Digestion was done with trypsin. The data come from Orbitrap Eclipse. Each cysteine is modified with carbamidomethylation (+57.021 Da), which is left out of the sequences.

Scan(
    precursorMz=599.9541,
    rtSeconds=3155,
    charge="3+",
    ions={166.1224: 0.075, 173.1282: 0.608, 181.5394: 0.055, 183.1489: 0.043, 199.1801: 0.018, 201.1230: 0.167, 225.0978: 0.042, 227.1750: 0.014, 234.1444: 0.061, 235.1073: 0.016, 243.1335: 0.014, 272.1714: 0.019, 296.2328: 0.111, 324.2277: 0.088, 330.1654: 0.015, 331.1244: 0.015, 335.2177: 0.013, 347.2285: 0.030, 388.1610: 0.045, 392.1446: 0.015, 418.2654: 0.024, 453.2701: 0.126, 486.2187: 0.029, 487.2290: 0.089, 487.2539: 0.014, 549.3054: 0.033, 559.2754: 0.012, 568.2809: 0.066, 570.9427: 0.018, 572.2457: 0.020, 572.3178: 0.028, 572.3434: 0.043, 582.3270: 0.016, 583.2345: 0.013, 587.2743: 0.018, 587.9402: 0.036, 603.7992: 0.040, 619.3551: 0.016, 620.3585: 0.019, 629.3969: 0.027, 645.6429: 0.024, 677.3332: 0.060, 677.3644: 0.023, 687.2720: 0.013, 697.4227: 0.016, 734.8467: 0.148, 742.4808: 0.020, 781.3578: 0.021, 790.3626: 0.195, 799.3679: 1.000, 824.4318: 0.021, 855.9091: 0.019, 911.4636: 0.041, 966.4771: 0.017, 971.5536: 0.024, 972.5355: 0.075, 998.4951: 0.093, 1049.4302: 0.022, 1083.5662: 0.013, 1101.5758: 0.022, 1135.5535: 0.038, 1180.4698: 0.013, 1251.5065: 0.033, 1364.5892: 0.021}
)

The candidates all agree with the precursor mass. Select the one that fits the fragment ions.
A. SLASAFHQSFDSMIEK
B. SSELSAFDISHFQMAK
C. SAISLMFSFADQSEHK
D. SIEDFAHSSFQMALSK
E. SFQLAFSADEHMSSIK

Candidate D, SIEDFAHSSFQMALSK. b and y ions matched: 3 for A, 1 for B, 1 for C, 17 for D and 4 for E.

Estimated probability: 0.99
What each peak is:
234.1444	y2 +SK
347.2285	y3 +L
418.2654	y4 +A
549.3054	y5 +M
677.3644	y6 +Q
824.4318	y7 +F
911.4636	y8 +S
998.4951	y9 +S
1135.5535	y10 +H
568.2809	y10^2+
603.7992	y11^2+ +A
677.3332	y12^2+ +F
734.8467	y13^2+ +D
799.3679	y14^2+ +E
855.9091	y15^2+ +I
570.9427	y15^3+
201.1230	b2 +SI
330.1654	b3 +E
559.2754	y10-H2O^2+
790.3626	y14-H2O^2+
173.1282	a2
225.0978	internal-HS
235.1073	internal-SF
243.1335	internal-IE
392.1446	internal-EDF